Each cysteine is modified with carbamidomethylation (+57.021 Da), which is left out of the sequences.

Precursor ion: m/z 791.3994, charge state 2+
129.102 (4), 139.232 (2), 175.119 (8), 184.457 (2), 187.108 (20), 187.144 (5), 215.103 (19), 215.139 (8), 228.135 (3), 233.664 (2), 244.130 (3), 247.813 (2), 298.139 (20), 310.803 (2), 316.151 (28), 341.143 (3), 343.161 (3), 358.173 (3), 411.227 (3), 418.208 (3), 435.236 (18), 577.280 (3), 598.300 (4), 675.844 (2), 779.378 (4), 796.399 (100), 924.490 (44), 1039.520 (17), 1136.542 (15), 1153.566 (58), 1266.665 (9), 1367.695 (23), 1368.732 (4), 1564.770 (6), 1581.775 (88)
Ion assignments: 175.119 -> y(1) +R | 435.236 -> y(3) +PY | 598.300 -> y(4) +Y | 796.399 -> y(6) +PT | 924.490 -> y(7) +K | 1039.520 -> y(8) +D | 1153.566 -> y(9) +N | 577.280 -> y(9)++ | 1367.695 -> y(11) +TI | 215.103 -> b(2) +DV | 316.151 -> b(3) +T | 418.208 -> y(3)-NH3 | 779.378 -> y(6)-NH3 | 1136.542 -> y(9)-NH3 | 675.844 -> y(11)-NH3++ | 298.139 -> b(3)-H2O | 411.227 -> b(4)-H2O | 187.108 -> a(2) | 187.144 -> internal-TI-CO | 215.139 -> internal-TI | 228.135 -> internal-IN | 244.130 -> internal-DK | 343.161 -> internal-IND | 358.173 -> internal-NDK
Top hit: DVTINDKPTYPYR
Conf.: secure, 99%
Next best: none found
Modified residues: none; Molecular formula: C71H108N18O23; Monoisotopic mass: 1580.7835 Da; Precursor mass error: +0.5 ppm; Share of listed intensity explained: 77%

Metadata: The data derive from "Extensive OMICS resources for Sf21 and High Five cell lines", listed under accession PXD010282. Species in the dataset: Spodoptera frugiperda and Trichoplusia ni. Recorded for this sample: strain: High Five; material: cells; extract: tryptic peptides, high pH reversed-phase prefractionated; method: MaxQuant Andromeda peak list, HCD FTMS. Peptides were generated by digestion with trypsin. Where isotope peaks gave a fragment's charge, it was converted to its singly charged m/z.